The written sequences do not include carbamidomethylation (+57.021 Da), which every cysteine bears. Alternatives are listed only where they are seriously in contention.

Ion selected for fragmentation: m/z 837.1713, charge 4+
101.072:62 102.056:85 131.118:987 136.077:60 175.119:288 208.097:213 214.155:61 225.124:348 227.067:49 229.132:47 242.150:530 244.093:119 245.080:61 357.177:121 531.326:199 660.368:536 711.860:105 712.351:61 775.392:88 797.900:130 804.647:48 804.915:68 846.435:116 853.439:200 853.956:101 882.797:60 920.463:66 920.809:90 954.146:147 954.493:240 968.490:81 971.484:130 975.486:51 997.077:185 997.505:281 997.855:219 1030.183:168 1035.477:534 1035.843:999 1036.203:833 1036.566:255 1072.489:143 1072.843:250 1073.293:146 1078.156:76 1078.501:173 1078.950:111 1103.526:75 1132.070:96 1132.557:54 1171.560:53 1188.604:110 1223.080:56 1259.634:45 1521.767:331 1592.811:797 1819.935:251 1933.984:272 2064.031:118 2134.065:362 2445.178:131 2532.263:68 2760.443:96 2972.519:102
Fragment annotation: 175.119 = y1, 531.326 = y5, 660.368 = y6, 775.392 = y7, 846.435 = y8, 975.486 = y9, 1103.526 = y10, 1259.634 = y11, 711.860 = y12^2, 1521.767 = y13, 1592.811 = y14, 853.439 = y15^2, 1819.935 = y16, 1933.984 = y17, 2134.065 = y19, 1132.070 = y20^2, 1188.604 = y21^2, 2532.263 = y22, 920.463 = y24^3, 954.146 = y25^3, 242.150 = b2, 357.177 = b3, 229.132 = y2-NH3, 2972.519 = y26-NH3, 225.124 = b2-NH3, 214.155 = a2, 244.093 = internal-QD, 101.072 = immonium Q, 102.056 = immonium E, 136.077 = immonium Y
Putative peptide: LQDETNLRLEAENNLAVYRQEADEATLAR 0.99
Formula: C140H229N43O52 | Mass error: -1.1 ppm | Bond coverage: 22 of 28 | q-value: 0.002 | Source protein: Glial fibrillary acidic protein (Gfap, P47819) | Location: 153-181 | Taxon: Rattus norvegicus

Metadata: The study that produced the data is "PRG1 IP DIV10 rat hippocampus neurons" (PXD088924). Biological source: Rattus norvegicus. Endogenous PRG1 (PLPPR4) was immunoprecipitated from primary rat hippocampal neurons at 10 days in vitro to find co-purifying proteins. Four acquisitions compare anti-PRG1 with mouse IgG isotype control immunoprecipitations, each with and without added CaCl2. The sample: material: primary hippocampal neurons, immunoprecipitate; time: 10 days in vitro. The proteins underwent trypsin digestion. Instrument | Q Exactive HF-X. Multiply charged fragments may be listed at their singly charged m/z, since the data were charge-deconvoluted.